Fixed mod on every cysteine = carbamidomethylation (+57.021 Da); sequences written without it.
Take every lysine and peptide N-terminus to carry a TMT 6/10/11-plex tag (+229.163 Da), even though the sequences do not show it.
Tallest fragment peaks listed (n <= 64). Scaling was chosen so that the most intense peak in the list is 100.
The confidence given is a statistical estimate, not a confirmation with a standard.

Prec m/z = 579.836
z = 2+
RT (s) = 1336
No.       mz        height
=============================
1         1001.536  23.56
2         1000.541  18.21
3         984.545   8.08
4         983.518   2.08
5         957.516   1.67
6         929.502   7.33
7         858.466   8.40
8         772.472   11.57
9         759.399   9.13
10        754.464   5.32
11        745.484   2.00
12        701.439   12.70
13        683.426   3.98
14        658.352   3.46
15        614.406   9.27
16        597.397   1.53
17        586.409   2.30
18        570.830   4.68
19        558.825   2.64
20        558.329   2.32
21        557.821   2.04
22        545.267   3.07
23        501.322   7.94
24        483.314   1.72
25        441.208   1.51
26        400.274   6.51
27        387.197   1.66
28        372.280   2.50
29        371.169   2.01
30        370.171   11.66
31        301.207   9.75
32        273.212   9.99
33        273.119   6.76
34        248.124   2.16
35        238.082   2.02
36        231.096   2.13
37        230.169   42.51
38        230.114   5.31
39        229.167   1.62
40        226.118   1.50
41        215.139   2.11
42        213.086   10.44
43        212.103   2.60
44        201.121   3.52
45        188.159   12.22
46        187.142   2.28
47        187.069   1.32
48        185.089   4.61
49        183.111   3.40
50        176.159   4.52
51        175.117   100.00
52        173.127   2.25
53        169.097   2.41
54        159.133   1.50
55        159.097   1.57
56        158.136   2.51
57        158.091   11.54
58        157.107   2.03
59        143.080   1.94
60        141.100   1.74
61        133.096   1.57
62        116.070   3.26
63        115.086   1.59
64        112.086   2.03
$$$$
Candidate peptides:
1) AVTISAPDR (99%)
Mods: only the fixed ones
Chemical formula: C47[13C]4H88N13[15N]O16
Calculated mass: 1157.6607 Da
Intensity explained: 74%
Bond coverage: 7 of 8
Source protein: K Homology domain-containing protein (HaLaN_16234, A0A699ZK01)
Residues: 68-76
Stretches of unproven order: P7-D8
Peaks accounted for:
112.086  imm. R-NH3
141.100  internal AP-CO
157.107  y1-H2O
158.091  y1-NH3
159.097  y1-NH3 isotope
169.097  internal AP
173.127  internal VT-CO
175.117  y1
183.111  internal VT-H2O
187.142  internal TI-CO
201.121  internal VT
213.086  internal PD
215.139  internal TI
230.169  cleaved tag
273.119  y2-NH3
273.212  a1
301.207  b1
370.171  y3-NH3
372.280  a2
387.197  y3
400.274  b2
441.208  y4-NH3
483.314  b3-H2O
501.322  b3
545.267  y5
570.830  p-H2O++
586.409  a4
614.406  b4
658.352  y6
683.426  b5-H2O
701.439  b5
754.464  b6-H2O
759.399  y7
772.472  b6
858.466  y8
984.545  b8

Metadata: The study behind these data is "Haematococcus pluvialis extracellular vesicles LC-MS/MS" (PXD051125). For digestion, trypsin was used.